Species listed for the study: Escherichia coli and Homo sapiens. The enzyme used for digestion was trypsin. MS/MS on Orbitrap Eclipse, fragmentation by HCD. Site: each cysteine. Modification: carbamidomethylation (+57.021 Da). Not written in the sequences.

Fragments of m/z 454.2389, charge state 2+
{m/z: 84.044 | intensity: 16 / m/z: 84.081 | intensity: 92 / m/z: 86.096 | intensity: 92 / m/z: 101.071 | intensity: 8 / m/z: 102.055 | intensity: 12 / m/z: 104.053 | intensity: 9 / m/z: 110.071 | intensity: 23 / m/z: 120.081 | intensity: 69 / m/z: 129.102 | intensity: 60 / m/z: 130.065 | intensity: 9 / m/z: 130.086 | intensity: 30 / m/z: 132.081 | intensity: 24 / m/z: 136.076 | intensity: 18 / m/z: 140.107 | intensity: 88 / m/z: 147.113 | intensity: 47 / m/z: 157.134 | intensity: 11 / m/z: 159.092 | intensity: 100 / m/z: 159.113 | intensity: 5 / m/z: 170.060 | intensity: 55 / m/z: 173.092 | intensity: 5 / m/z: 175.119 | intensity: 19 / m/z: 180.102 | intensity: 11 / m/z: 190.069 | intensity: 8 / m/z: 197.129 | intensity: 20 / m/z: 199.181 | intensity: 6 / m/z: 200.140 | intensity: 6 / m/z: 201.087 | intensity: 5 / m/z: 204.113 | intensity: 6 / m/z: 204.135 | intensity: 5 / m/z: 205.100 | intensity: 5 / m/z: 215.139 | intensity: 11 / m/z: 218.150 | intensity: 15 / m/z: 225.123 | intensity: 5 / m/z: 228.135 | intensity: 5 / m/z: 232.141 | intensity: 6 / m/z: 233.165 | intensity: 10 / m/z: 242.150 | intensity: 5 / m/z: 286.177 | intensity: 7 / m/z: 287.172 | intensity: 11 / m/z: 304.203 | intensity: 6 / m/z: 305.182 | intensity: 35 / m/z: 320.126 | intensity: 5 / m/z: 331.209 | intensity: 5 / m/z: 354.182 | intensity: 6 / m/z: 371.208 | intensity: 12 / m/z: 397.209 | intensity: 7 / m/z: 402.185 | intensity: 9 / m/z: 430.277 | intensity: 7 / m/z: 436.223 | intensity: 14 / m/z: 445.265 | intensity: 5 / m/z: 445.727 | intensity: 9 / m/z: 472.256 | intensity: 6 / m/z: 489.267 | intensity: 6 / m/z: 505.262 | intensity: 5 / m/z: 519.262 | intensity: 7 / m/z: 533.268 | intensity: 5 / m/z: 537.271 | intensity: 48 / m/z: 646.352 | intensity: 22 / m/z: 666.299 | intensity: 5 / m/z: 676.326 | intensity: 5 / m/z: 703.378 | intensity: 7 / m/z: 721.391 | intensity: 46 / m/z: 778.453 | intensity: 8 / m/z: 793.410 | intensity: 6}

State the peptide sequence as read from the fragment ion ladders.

Precursor neutral mass is 906.463 Da (m/z 454.2389, charge state 2+).

From a start of water plus a proton (19.018), the y ions read from the C-terminal end:
y1 147.113: +128.095 = K
y2 218.150: +71.037 = A
y3 305.182: +87.032 = S
y4 436.223: +131.041 = M
y5 537.271: +101.048 = T
y? 721.391: +184.120 = maybe A + L/I; order not shown
Last y ion to whole peptide (MH+): 186.08 = W

We read the b series from the N-terminus, starting from a proton (1.007):
b? 371.208: +370.201 = an open gap
b? 472.256: +101.048 = T

Result: W[184.120]TMSAK, incomplete where a mass is shown.

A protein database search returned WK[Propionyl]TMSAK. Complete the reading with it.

184.120 Da is K[Propionyl], whose residues add up to 184.121.
Whole peptide: calculated 906.463 Da, measured 906.463.

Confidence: highly likely, 90%
What each peak is: immonium W (159.092) | immonium K-NH3 (84.081) | y1-H2O (129.102) | y5 (537.271) | y1 (147.113) | y6 (721.391) | y3 (305.182) | y1-NH3 (130.086) | y2 (218.150) | y4 (436.223) | b2 (371.208) | y3-H2O (287.172) | p-NH3^2+ (445.727) | immonium M (104.053) | y6-H2O (703.378) | y5-H2O (519.262) | y2-H2O (200.140) | b2-NH3 (354.182) | b3 (472.256) | internal TMS (320.126)